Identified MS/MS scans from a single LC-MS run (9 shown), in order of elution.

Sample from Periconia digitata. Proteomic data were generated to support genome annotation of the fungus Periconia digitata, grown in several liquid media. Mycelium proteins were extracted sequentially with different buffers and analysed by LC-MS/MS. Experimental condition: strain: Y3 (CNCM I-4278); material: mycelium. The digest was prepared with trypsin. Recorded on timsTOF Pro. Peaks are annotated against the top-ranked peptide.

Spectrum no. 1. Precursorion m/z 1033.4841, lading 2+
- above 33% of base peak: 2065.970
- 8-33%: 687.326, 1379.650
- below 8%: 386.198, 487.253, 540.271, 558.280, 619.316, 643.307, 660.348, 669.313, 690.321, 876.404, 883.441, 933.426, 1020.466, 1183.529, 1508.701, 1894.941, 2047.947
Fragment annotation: y(7) 619.316 | y(10) +AGE 876.404 | y(11) +G 933.426 | y(12) +S 1020.466 | y(13) +Y 1183.529 | y(15) +PV 1379.650 | y(15)++ 690.321 | y(16) +E 1508.701 | b(5) 386.198 | b(6) +T 487.253 | b(7) +A 558.280 | b(8) +E 687.326 | b(10) +PV 883.441 | b(7)-H2O 540.271 | b(8)-H2O 669.313 | prec 2065.970
Ranking:
1. TAAAATAEPVYSGAGEAASSGAR (confidence 90%)
Calculated mass: 2064.9712 Da
Share of listed intensity explained: 94%
Neutral mass: 2064.954 Da

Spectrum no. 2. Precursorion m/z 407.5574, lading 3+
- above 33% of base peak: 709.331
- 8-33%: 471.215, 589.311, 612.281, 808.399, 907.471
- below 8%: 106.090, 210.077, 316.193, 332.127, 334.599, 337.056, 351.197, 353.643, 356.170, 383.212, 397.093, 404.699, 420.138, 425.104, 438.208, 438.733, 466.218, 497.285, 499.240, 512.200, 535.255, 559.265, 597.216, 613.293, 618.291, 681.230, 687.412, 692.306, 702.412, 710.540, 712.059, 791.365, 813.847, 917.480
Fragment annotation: y(3) +HAR 383.212 | y(5) +ND 612.281 | y(6) +P 709.331 | y(7) +V 808.399 | y(7)++ 404.699 | y(8) +V 907.471 | y(6)-NH3 692.306 | y(7)-NH3 791.365
Ranking:
1. ISLVVPNDHAR (confidence 99%)
Calculated mass: 1219.6673 Da
Share of listed intensity explained: 49%
Neutral mass: 1219.650 Da

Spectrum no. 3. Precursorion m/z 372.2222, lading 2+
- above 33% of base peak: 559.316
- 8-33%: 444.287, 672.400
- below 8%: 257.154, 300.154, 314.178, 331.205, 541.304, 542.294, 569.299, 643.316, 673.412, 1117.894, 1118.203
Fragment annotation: y(3) +GVR 331.205 | y(4) +L 444.287 | y(5) +D 559.316 | y(6) +L 672.400 | b(3) +ALD 300.154 | y(3)-NH3 314.178 | y(5)-H2O 541.304 | y(5)-NH3 542.294
Ranking:
1. ALDLGVR (confidence 99%)
Calculated mass: 742.4337 Da
Share of listed intensity explained: 95%
Neutral mass: 742.430 Da

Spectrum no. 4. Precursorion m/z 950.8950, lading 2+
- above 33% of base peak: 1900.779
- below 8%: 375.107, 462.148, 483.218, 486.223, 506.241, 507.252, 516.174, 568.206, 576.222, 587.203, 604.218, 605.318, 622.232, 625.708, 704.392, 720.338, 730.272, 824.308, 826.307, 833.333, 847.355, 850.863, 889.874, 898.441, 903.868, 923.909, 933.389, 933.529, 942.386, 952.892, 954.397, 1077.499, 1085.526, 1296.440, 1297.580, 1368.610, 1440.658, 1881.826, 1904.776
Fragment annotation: y(7) 605.318 | y(8) +V 704.392 | y(11) +DEE 1077.499 | y(13) +GY 1297.580 | y(14) +A 1368.610 | y(15)++ +A 720.338 | b(5) 462.148 | b(7) +AA 604.218 | b(9) +GY 824.308 | a(7) 576.222 | prec-NH3++ 942.386
Ranking:
1. DSDGSAAGYDEEVVTGGSGK (confidence 90%)
Calculated mass: 1899.7970 Da
Share of listed intensity explained: 19%
Neutral mass: 1899.775 Da

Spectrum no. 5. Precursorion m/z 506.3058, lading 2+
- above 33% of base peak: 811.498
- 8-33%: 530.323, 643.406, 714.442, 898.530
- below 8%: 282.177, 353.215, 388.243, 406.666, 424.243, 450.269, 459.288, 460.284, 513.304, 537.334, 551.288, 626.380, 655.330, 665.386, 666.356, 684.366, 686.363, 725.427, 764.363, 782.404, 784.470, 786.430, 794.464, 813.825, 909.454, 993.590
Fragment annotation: y(4) 459.288 | y(5) +A 530.323 | y(6) +L 643.406 | y(7) +A 714.442 | y(8) +P 811.498 | y(9) +S 898.530 | y(6)-NH3 626.380 | y(8)-NH3 794.464 | int PAL 282.177 | int PALA 353.215 | int PALAAL 537.334
Ranking:
1. ISPALAALQK (confidence 99%)
Calculated mass: 1010.6124 Da
Share of listed intensity explained: 83%
Neutral mass: 1010.597 Da

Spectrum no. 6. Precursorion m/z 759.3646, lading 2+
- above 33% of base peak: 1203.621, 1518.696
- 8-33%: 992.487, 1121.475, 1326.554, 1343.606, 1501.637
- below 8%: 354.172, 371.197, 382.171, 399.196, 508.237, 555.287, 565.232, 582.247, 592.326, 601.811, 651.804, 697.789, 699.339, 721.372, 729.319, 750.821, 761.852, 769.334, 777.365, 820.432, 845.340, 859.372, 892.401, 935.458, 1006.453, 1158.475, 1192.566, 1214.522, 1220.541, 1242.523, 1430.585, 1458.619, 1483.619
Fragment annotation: y(6) 592.326 | y(7) +E 721.372 | y(8) +V 820.432 | y(9) +D 935.458 | y(10) +G 992.487 | y(12)++ +PI 601.811 | b(5)-H2O 508.237
Ranking:
1. EGEPIGDVESASLSK (confidence 90%)
Calculated mass: 1516.7257 Da
Share of listed intensity explained: 13%
Neutral mass: 1516.715 Da

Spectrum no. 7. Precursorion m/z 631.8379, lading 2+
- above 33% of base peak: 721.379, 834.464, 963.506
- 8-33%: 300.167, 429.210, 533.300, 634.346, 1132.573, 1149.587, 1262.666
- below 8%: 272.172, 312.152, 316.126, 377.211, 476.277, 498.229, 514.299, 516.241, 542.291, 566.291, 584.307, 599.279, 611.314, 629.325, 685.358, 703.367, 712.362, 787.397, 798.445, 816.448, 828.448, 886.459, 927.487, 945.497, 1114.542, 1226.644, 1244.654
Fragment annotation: y(3) +TTR 377.211 | y(4) +V 476.277 | y(5) +G 533.300 | y(6) +T 634.346 | y(7) +S 721.379 | y(8) +L 834.464 | y(9) +E 963.506 | y(10) +W 1149.587 | b(2) +LW 300.167 | b(3) +E 429.210 | b(4) +L 542.291 | b(5) +S 629.325 | b(7) +TG 787.397 | b(8) +V 886.459 | y(7)-H2O 703.367 | y(8)-H2O 816.448 | y(9)-H2O 945.497 | y(10)-H2O++ 566.291 | b(5)-H2O 611.314 | b(6)-H2O 712.362 | a(2) 272.172 | a(4) 514.299 | prec 1262.666 | int WE 316.126 | int WELS 516.241
Ranking:
1. LWELSTGVTTR (confidence 99%)
Calculated mass: 1261.6667 Da
Share of listed intensity explained: 92%
Neutral mass: 1261.661 Da

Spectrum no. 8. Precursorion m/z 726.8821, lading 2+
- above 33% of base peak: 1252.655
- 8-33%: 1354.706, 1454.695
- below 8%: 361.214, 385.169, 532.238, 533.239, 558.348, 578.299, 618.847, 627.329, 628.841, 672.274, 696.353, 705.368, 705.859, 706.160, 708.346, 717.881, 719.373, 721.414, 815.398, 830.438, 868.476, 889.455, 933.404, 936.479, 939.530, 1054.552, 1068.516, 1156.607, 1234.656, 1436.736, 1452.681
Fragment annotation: y(7) 721.414 | y(7)++ 361.214 | y(8) +F 868.476 | y(9) +A 939.530 | y(10) +D 1054.552 | y(11)++ +T 578.299 | y(12) +P 1252.655 | y(12)-H2O 1234.656 | prec-H2O++ 717.881 | int PTDA 385.169 | int PTDAF 532.238
Ranking:
1. VTPTDAFYLGALGK (confidence 90%)
Calculated mass: 1451.7660 Da
Share of listed intensity explained: 60%
Neutral mass: 1451.750 Da

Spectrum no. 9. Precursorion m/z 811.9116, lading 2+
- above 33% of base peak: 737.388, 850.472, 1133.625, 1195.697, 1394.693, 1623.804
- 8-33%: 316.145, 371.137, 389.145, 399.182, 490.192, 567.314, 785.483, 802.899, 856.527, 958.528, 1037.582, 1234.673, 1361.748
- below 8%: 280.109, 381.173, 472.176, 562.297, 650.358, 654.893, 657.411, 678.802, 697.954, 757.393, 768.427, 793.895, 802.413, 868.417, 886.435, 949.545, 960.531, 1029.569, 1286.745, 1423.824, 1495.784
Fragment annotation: y(5) 650.358 | y(6) +S 737.388 | y(7) +I 850.472 | y(8) +V 949.545 | y(10) +PS 1133.625 | y(10)++ 567.314 | y(11) +T 1234.673 | y(12) +C[+57.0215] 1394.693 | b(3) +EVC[+57.0215] 389.145 | b(4) +T 490.192 | b(8) 886.435 | b(3)-H2O 371.137 | b(4)-H2O 472.176 | b(8)-H2O 868.417 | prec-H2O++ 802.899
Ranking:
1. EVC[+57.0215]TPSVISTFINR (confidence 99%)
Calculated mass: 1621.8134 Da
Share of listed intensity explained: 58%
Neutral mass: 1621.809 Da